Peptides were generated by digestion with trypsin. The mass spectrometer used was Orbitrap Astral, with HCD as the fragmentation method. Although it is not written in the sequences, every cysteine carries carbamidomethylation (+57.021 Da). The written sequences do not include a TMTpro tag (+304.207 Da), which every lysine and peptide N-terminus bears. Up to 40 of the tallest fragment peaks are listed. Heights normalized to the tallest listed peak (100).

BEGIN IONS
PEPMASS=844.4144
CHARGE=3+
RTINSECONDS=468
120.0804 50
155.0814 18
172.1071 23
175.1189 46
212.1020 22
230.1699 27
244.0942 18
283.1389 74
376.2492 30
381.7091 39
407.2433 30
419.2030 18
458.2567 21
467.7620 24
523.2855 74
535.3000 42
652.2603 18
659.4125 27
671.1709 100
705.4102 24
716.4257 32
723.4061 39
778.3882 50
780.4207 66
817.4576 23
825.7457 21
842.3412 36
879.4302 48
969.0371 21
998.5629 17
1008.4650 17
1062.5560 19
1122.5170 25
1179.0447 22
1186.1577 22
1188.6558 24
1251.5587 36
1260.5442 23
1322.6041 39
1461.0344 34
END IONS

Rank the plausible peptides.
AM[+15.9949]LSGPGQFAENETNEVNFR
Confidence in the match: 90%

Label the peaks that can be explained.
* 120.0804 = imm F
* 155.0814 = int(GP)
* 175.1189 = y1
* 212.1020 = int(GPG)
* 244.0942 = int(EN)
* 283.1389 = int(PGQ)
* 376.2492 = b1
* 419.2030 = y3-NH3
* 523.2855 = b2
* 535.3000 = y4
* 716.4257 = b5-CH4SO
* 723.4061 = b4
* 778.3882 = y6
* 780.4207 = b5
* 879.4302 = y7
* 998.5629 = b8-CH4SO
* 1008.4650 = y8
* 1062.5560 = b8
* 1122.5170 = y9
* 1251.5587 = y10
* 1322.6041 = y11

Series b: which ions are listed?
b1, b2, b4, b5 and b8.

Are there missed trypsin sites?
The peptide contains none.

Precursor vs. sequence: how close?
The expected m/z is 844.4100, making the error +5.2 ppm.

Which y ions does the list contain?
y1, y4, y6, y7, y8, y9, y10 and y11.